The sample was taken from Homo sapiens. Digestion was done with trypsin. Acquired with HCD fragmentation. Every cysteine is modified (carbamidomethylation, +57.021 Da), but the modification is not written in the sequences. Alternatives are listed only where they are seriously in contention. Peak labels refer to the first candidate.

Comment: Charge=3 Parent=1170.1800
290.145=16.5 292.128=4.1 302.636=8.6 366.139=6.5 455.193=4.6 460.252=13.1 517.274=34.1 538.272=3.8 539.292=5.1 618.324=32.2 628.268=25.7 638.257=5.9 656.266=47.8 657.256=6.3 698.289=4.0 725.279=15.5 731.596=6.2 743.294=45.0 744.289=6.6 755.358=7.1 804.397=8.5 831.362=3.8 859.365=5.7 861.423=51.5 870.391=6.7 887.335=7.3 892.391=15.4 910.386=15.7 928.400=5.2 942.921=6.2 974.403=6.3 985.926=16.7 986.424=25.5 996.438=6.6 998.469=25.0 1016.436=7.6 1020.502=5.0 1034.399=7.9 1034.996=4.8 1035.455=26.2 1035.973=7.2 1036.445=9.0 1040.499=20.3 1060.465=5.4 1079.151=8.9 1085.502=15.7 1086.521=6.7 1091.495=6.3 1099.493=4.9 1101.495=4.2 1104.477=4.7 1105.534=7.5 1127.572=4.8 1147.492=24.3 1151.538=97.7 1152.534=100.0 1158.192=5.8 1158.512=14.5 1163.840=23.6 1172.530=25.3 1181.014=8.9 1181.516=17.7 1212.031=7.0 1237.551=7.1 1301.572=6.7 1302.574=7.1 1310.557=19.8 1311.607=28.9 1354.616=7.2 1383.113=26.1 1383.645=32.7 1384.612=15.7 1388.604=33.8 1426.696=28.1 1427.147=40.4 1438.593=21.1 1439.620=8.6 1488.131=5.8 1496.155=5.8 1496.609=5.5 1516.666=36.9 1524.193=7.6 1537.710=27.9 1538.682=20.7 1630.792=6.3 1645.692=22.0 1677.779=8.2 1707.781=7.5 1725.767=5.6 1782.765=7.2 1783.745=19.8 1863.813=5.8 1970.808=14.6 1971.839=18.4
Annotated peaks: 861.423 [y8] | 656.266 [b7] | 743.294 [b8] | 1516.666 [y14] | 517.274 [y5] | 1388.604 [y13] | 618.324 [y6] | 1537.710 [b15] | 1035.455 [y19^2] | 1383.113 [y25^2] | 628.268 [a7] | 986.424 [y18^2 M+1] | 1172.530 [y11] | 998.469 [y9] | 1147.492 [b12] | 1163.840 [prec-18^3] | 1645.692 [y15] | 1438.593 [b14] | 1310.557 [b13] | 1181.516 [y21^2 M+1] | 985.926 [y18^2] | 1085.502 [y10] | 725.279 [b8-18] | 1970.808 [y18] | 460.252 [y4] | 1181.014 [y21^2] | 804.397 [y7] | 1034.399 [b11] | 1707.781 [b17-18] | 887.335 [b10] | 1354.616 [y24^2] | 1782.765 [y16] | 1237.551 [y22^2] | 1302.574 [y23-17^2] | 1212.031 [b23^2] | 1301.572 [y12] | 996.438 [b19^2] | 638.257 [b7-18] | 1496.155 [b28^2] | 1725.767 [b17] | 1060.465 [b20^2] | 1099.493 [y20^2] | 292.128 [int. YQ]
Potential peptides: {"SGETSGHSGSFLYQVSTHEQSESSHGWTGPSTR via the M+1 peak": "fair", "SGETSGHSGSFLYQVSTHEQ(deam)SESSHGWTGPSTR": "speculative"}
From protein: Filaggrin (FLG, P20930)